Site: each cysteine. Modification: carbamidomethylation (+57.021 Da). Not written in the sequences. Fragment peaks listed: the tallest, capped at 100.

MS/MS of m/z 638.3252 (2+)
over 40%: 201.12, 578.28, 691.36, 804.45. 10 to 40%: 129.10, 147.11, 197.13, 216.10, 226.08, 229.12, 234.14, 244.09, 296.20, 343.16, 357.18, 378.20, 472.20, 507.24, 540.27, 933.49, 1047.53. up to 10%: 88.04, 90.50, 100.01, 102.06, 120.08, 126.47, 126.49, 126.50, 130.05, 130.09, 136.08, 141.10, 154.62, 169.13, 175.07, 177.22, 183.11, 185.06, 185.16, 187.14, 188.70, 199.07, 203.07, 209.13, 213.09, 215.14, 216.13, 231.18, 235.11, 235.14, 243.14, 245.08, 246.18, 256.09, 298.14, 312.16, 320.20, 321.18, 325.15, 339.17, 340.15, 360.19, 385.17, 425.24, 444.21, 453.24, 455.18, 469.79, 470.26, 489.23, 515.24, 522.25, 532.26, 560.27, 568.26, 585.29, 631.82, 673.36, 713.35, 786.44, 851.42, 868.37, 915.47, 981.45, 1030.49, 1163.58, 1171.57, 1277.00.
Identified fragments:
  578.28 y6
  201.12 a2
  691.36 y7
  804.45 y8
  244.09 NE internal
  472.20 b4
  1047.53 y10
  378.20 y4
  507.24 y5
  229.12 b2
  933.49 y9
  343.16 b3
  357.18 LNE internal
  234.14 y2
  216.10 NE-CO internal
  226.08 NE-H2O internal
  147.11 y1
  129.10 y1-H2O
  321.18 y3
  585.29 b5
  88.04 a1
  130.09 y1-NH3
  455.18 b4-NH3
  489.23 y5-H2O
  915.47 y9-H2O
  175.07 SS internal
  360.19 y4-H2O
  786.44 y8-H2O
  444.21 a4
  568.26 b5-NH3
  673.36 y7-H2O
  325.15 b3-H2O
  339.17 LNE-H2O internal
  102.06 imm(E)
  560.27 y6-H2O
  470.26 LNEL internal
  216.13 y2-H2O
Rank 1: DLNELIAEGSSK (0.99)
Chemical formula: C53H90N14O22; Precursor mass error: +0.3 ppm; Cleavages seen: 10 of 11; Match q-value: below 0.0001; From protein: 60S acidic ribosomal protein P2 (SMACR_00256, A0A8S9A4E6); Protein positions: 50-61; Organism: Sordaria macrospora; Order not shown by the fragments: D1-L2

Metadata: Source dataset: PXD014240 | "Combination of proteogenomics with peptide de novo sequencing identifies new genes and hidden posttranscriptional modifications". Species sampled: Sordaria macrospora. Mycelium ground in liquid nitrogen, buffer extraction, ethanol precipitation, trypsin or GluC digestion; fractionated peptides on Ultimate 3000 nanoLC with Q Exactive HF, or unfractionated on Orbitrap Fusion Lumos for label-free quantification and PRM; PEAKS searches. Experimental condition: strain: R19027 (wild type); genotype: wild type; genome: PRJNA391581; material: mycelium; time: 7 days; medium: BMM liquid medium; method: trypsin digestion, pH 8. Protease for the digest: trypsin.